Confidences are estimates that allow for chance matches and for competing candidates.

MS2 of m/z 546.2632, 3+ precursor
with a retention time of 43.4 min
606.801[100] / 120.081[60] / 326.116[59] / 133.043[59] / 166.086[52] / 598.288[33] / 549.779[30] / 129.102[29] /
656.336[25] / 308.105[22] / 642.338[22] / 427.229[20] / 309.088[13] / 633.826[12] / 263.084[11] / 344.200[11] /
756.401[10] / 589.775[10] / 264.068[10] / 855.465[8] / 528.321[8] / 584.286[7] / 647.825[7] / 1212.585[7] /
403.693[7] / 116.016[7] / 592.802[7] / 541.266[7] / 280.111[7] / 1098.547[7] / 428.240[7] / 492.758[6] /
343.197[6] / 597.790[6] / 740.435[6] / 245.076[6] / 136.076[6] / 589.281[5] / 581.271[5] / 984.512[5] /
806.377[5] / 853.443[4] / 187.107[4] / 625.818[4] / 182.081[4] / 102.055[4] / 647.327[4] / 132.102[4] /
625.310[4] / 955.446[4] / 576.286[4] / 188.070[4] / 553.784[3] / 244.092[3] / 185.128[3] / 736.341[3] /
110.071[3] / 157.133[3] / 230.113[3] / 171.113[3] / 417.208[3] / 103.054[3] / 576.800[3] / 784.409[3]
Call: KEVRVQDENNVC[Carbamidomethyl]F - almost certain, 99%
PTMs: carbamidomethylation on C12
Molecular formula: C68H109N21O24S
Calculated monoisotopic mass: 1635.7675 Da
Matched intensity: 65%
Species: Homo sapiens
Neutral mass: 1635.768 Da
Ion assignments: 102.055: imm. E, 120.081: imm. F, 133.043: imm. C(cam), 166.086: y1, 244.092: internal QD, 245.076: internal DE, 308.105: y2-18, 326.116: y2, 428.240: b7(2+), 492.758: b8(2+), 541.266: b9-17(2+), 549.779: b9(2+), 597.790: b10-18(2+), 598.288: b10-17(2+), 606.801: b10(2+), 647.327: b11-18(2+), 647.825: b11-17(2+), 656.336: b11(2+), 736.341: b12(2+), 740.435: b6, 855.465: b7, 984.512: b8, 1098.547: b9, 1212.585: b10

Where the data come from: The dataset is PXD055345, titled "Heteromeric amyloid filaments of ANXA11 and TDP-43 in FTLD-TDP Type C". Organism(s): Homo sapiens. enzyme=chymotrypsin. Note that the data were acquired on Q Exactive Plus with HCD fragmentation.